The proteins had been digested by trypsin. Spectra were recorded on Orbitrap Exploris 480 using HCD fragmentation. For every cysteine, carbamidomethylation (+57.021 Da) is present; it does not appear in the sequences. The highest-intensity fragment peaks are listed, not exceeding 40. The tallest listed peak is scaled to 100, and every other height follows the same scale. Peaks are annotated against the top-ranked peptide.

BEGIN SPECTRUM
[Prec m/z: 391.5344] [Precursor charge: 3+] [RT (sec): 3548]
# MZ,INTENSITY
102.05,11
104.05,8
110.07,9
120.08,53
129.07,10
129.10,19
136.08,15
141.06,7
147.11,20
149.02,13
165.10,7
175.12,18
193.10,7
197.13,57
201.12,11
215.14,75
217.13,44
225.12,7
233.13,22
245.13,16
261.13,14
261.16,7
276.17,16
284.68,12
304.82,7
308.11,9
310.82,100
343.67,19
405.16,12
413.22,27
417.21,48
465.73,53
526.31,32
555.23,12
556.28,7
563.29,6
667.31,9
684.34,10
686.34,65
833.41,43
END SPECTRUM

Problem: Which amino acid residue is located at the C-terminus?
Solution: R = arginine.

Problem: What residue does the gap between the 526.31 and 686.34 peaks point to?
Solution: A difference of 160.03 is observed; it matches cysteine (C) with carbamidomethylation, residue mass 160.03.

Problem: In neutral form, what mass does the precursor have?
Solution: The neutral mass is 1171.581 Da, from (m/z − 1.00728) × 3.

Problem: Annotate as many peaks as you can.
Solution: 102.05 -> a1 | 110.07 -> imm(H) | 120.08 -> imm(F) | 175.12 -> y1 | 215.14 -> a2 | 217.13 -> internal-PF-CO | 225.12 -> b2-H2O | 245.13 -> internal-PF | 276.17 -> y2 | 308.11 -> internal-FC | 310.82 -> y7(3+) | 343.67 -> y5(2+) | 405.16 -> internal-PFC | 413.22 -> y3 | 417.21 -> y6(2+) | 465.73 -> y7(2+) | 526.31 -> y4 | 686.34 -> y5 | 833.41 -> y6

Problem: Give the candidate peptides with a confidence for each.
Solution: ELPFCIHTR
Probability correct: 99%